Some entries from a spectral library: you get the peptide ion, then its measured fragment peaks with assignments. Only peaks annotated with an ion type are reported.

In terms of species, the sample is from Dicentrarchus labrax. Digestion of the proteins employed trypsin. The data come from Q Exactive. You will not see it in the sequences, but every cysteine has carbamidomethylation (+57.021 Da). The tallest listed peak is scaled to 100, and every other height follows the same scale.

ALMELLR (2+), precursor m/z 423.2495
-----
86.097(98) Imm-L/I
104.053(31) Imm-M
112.087(3) Imm-R-NH3
157.134(100) a(2)
158.093(3) y(1)-NH3
175.119(23) y(1)
185.129(28) b(2)
199.181(4) int. LL-CO
215.139(2) int. EL-CO
217.137(5) int. LM-CO
227.175(3) int. LL
233.096(7) int. ME-CO
243.134(2) int. EL
245.132(1) int. LM
261.091(12) int. ME
271.177(7) y(2)-NH3
288.203(8) y(2)
374.175(7) int. LME
384.261(3) y(3)-NH3
401.287(21) y(3)
512.319(3) y(4)-H2O
530.330(36) y(4)
644.345(1) y(5)-NH3
661.370(50) y(5)
774.453(1) y(6)
-----
Confidence: 99%

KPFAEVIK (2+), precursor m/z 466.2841
-----
70.066(15) Imm-P
72.082(28) Imm-V
84.045(7) Imm-E-H2O
84.081(100) Imm-K-NH3
86.097(65) Imm-L/I
101.108(6) a(1)
102.055(5) Imm-E
120.081(6) Imm-F
129.102(44) y(1)-H2O
130.086(18) y(1)-NH3
147.113(24) y(1)
226.155(3) b(2)
260.197(4) y(2)
300.154(3) int. AEV
316.166(5) int. PFA
348.155(2) int. FAE
402.236(7) y(7)++
445.207(13) int. PFAE
447.223(3) int. FAEV
457.282(3) p-H2O++
488.307(3) y(4)
544.276(10) int. PFAEV
559.343(4) y(5)
672.370(5) b(6)
689.379(3) y(6)-NH3
706.411(3) y(6)
803.461(10) y(7)
-----
Confidence: 99%

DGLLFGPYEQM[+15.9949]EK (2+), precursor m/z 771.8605
-----
120.081(45) Imm-F
129.102(17) y(1)-H2O
130.086(10) y(1)-NH3
136.076(16) Imm-Y
143.118(10) int. GL-CO
147.113(15) y(1)
155.081(3) int. GP
171.113(8) int. GL
173.056(9) b(2)
199.181(4) int. LL-CO
205.097(3) int. FG
227.175(3) int. LL
233.165(11) int. LF-CO
258.145(28) a(3)
261.160(3) int. LF
284.197(4) int. GLL
286.140(100) b(3)
371.229(4) a(4)
381.213(3) b(4)-H2O
390.166(4) int. PYE
399.224(15) b(4)
423.190(9) y(3)
470.708(10) y(7)++
487.249(5) y(4)-CH4SO
499.218(4) y(8)++
533.239(3) y(4)-H2O
534.222(5) y(4)-NH3
551.248(8) y(4)
616.292(5) y(5)-CH4SO
680.293(6) y(5)
843.352(5) y(6)
876.408(15) y(7)-CH4SO
933.430(31) y(8)-CH4SO
940.407(22) y(7)
980.409(3) y(8)-NH3
997.429(44) y(8)
1080.497(22) y(9)-CH4SO
1144.498(24) y(9)
1193.577(5) y(10)-CH4SO
1257.579(3) y(10)
-----
Confidence: 99%

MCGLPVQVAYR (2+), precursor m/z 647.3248
-----
101.071(7) Imm-Q
104.053(22) Imm-M
133.043(3) Imm-C(cam)
136.076(15) Imm-Y
158.092(2) y(1)-NH3
169.133(5) int. PV-CO
171.113(2) int. GL
175.119(11) y(1)
197.128(4) int. PV
200.140(2) int. VQ-CO
218.060(8) int. CG
228.134(3) int. VQ
264.084(4) a(2)
292.078(20) b(2)
299.170(1) int. QVA
325.187(6) int. PVQ
331.143(10) int. CGL
338.182(3) y(2)
349.100(53) b(3)
409.219(6) y(3)
416.738(4) y(7)++
424.255(3) int. PVQV
434.189(14) a(4)
462.182(2) b(4)
495.293(3) int. PVQVA
508.287(4) y(4)
636.346(6) y(5)
735.412(3) y(6)
815.441(3) y(7)-NH3
832.467(100) y(7)
1002.573(21) y(9)
1162.595(2) y(10)
-----
Confidence: 99%

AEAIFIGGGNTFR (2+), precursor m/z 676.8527
-----
102.055(5) Imm-E
112.087(1) Imm-R-NH3
120.081(19) Imm-F
157.134(15) int. AI-CO
158.092(2) y(1)-NH3
173.092(13) a(2)
175.119(12) y(1)
185.129(7) int. AI
201.087(59) b(2)
233.165(13) int. IF-CO
261.160(8) int. IF
272.124(86) b(3)
296.160(2) int. EAI-H2O
305.161(2) y(2)-NH3
314.171(3) int. EAI
322.187(2) y(2)
332.197(8) int. AIF
357.214(14) a(4)
385.208(13) b(4)
423.235(2) y(3)
461.239(4) int. EAIF
504.281(5) a(5)
532.277(7) b(5)
537.281(2) y(4)
594.304(4) y(5)
651.321(17) y(6)
691.317(5) y(7)-NH3
708.342(100) y(7)
804.404(2) y(8)-NH3
821.427(48) y(8)
951.467(2) y(9)-NH3
968.495(69) y(9)
1081.578(9) y(10)
1152.622(5) y(11)
-----
Confidence: 99%

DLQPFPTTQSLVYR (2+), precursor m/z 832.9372
-----
120.081(19) Imm-F
136.076(21) Imm-Y
175.119(27) y(1)
201.123(77) a(2)
229.118(29) b(2)
338.182(8) y(2)
357.177(9) b(3)
437.250(7) y(3)
532.791(20) y(9)++
637.367(6) y(5)
709.873(4) y(12)-H2O++
710.376(7) y(12)-H2O++ M+1
765.424(9) y(6)
866.473(13) y(7)
967.519(11) y(8)
1064.572(84) y(9)
1211.646(10) y(10)
1308.695(100) y(11)
-----
Confidence: 99%